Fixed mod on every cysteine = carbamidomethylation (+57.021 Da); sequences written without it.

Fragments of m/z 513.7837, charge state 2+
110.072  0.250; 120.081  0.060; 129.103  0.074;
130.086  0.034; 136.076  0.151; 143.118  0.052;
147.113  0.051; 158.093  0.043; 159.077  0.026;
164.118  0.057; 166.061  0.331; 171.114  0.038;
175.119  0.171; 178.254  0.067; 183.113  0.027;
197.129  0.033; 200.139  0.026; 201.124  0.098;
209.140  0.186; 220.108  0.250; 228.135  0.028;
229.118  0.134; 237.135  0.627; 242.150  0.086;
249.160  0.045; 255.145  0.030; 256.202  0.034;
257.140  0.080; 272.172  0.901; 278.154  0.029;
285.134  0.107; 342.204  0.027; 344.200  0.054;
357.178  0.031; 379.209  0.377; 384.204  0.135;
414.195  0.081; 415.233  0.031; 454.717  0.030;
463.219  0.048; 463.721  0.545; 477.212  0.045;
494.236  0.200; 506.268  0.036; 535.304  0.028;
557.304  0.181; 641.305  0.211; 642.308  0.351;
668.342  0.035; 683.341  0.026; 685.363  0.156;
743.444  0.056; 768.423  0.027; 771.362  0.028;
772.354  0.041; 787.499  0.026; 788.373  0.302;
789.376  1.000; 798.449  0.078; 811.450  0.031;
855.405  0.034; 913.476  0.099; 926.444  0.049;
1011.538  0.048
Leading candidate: IDIQGLDPR (prob. 0.99)
PTMs: none; Molecular formula: C44H75N13O15; Precursor mass error: +2.2 ppm; Matched intensity: 24%
Assignments: 272.172 y2 | 557.304 y5 | 175.119 y1 | 685.363 y6 | 229.118 b2 | 913.476 y8 | 201.124 a2 | 414.195 int. DIQG | 798.449 y7 | 158.093 y1-NH3 | 668.342 y6-NH3 | 357.178 int. DIQ | 255.145 y2-NH3 | 342.204 b3

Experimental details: This one is from Moorella thermoacetica ATCC 39073. Experimental condition: strain: ATCC 39073. The enzyme used for digestion was trypsin. The measurements used Orbitrap Fusion Lumos as the mass spectrometer and HCD for fragmentation.